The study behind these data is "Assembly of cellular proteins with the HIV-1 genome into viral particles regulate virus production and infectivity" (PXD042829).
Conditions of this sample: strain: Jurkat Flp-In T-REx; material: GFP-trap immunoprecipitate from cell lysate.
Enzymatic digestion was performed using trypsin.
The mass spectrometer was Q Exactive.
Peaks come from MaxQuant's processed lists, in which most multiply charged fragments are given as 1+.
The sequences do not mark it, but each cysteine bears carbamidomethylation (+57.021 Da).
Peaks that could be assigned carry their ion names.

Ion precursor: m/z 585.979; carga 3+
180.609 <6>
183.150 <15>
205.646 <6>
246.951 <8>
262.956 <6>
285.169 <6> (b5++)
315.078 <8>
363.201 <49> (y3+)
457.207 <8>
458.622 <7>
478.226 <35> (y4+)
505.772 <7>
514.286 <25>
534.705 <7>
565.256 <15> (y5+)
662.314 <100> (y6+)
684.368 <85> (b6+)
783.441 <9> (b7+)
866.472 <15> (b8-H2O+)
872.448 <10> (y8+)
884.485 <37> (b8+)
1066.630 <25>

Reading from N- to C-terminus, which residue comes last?
R = arginine.

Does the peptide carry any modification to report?
No, nothing to report.

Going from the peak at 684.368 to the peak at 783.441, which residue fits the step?
Gap: 99.073 | Match: valine (V) | Residue mass: 99.068

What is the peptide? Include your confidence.
IGRIEDVTPIPSDSTR
ID confidence: 0.99

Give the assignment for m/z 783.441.
The peak at m/z 783.441 comes from b7+, that is, the first 7 residues (IGRIEDV), charge 1+.

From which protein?
Small ribosomal subunit protein uS11 (RPS14, P62263), residues 126 to 141.

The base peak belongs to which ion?
Peak m/z 662.314 -> y6+: the last 6 residues (PSDSTR), charge 1+.

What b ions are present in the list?
b5, b6, b7 and b8.